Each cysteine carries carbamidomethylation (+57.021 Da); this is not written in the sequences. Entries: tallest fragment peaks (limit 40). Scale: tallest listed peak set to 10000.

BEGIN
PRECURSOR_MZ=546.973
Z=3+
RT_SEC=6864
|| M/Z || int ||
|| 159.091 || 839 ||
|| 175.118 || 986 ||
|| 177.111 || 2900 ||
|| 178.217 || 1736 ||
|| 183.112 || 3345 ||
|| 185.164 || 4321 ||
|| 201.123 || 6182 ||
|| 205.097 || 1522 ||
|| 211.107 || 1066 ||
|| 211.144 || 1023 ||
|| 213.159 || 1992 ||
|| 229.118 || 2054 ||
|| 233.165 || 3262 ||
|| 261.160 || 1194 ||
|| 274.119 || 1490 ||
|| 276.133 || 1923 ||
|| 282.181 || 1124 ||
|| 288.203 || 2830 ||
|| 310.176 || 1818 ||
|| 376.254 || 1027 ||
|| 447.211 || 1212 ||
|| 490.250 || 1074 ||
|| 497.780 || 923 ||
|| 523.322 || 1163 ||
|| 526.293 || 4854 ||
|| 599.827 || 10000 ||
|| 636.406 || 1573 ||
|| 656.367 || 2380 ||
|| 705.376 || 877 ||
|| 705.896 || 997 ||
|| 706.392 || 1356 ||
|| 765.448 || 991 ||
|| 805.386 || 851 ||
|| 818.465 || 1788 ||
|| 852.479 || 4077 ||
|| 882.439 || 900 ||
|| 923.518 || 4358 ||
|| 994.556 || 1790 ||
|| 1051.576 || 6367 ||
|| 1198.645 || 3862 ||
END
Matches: {"EVVIFGAASELFTKK": "99%"}
Mods: none
Molecular formula: C77H123N17O22
Calculated monoisotopic mass: 1637.9029 Da
Share of listed intensity explained: 76%
Backbone bonds with an ion: 11 of 14
Organism: Homo sapiens
Measured neutral mass: 1637.897 Da
Order not fixed by the main ion series: E1-V2, T13-K15
Assigned peaks: 376.254 (y3), 523.322 (y4), 636.406 (y5), 765.448 (y6), 852.479 (y7), 923.518 (y8), 994.556 (y9), 497.780 (y9 2+), 1051.576 (y10), 526.293 (y10 2+), 1198.645 (y11), 599.827 (y11 2+), 656.367 (y12 2+), 705.896 (y13 2+), 229.118 (b2), 211.107 (b2-H2O), 310.176 (b3-H2O), 201.123 (a2), 185.164 (VI-CO internal), 205.097 (FG internal), 213.159 (VI internal), 233.165 (IF-CO internal), 261.160 (IF internal), 276.133 (FGA internal), 706.392 (y13 2+ M+1)

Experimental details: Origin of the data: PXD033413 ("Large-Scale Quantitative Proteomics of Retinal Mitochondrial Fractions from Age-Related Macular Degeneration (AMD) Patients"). The sample was obtained from Homo sapiens. Sample conditions: material: retinal pigment epithelium, organelle-enriched fraction; clinical group: early AMD (Minnesota Grading System stage 2). Proteolytic enzyme: trypsin. Mass spectrometer: Orbitrap Fusion Lumos.